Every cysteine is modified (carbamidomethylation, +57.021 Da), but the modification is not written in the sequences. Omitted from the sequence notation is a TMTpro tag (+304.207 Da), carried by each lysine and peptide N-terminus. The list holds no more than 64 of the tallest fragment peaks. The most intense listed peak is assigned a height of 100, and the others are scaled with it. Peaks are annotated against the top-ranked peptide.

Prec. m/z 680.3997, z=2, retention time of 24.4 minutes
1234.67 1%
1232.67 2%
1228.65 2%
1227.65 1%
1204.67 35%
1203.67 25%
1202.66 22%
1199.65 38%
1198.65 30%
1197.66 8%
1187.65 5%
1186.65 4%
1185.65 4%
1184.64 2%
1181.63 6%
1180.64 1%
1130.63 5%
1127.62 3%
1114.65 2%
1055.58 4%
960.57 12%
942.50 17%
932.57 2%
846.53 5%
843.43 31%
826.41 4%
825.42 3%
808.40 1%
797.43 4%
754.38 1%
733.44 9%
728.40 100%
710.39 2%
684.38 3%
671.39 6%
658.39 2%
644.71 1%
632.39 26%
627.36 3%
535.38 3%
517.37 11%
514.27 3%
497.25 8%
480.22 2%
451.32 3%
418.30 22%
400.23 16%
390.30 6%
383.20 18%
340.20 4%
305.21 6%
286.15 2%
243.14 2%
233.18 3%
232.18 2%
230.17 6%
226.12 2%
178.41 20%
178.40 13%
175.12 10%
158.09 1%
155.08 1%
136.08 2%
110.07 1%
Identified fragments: y1 +R (175.12), y4 +PGA (400.23), y5 +N (514.27), y6 +I (627.36), y7 +T (728.40), y8 +N[+0.9840] (843.43), y9 +V (942.50), b1 +L (418.30), b2 +V (517.37), b3 +N[+0.9840] (632.39), b4 +T (733.44), b5 +I (846.53), b6 +N (960.57), b8 +PG (1114.65), y1-NH3 (158.09), y3-NH3 (286.15), y4-NH3 (383.20), y5-NH3 (497.25), y7-H2O (710.39), y8-H2O (825.42), y8-NH3 (826.41), a1 (390.30), a6 (932.57), p-H2O++ (671.39), internal PG (155.08), internal PGA (226.12), whole tag (305.21)
Candidate peptides:
- LVN[+0.9840]TINPGAR (prob. 99%)
Molecular formula: C53[13C]7H103N15[15N]2O18; Calculated mass: 1358.7843 Da; Explained intensity: 55%; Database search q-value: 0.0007; Measured neutral mass: 1358.785 Da

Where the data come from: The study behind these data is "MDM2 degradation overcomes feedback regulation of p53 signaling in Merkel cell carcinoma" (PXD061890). The sample was taken from Homo sapiens. The proteins underwent trypsin digestion. Acquisition: HCD on Orbitrap Fusion Lumos.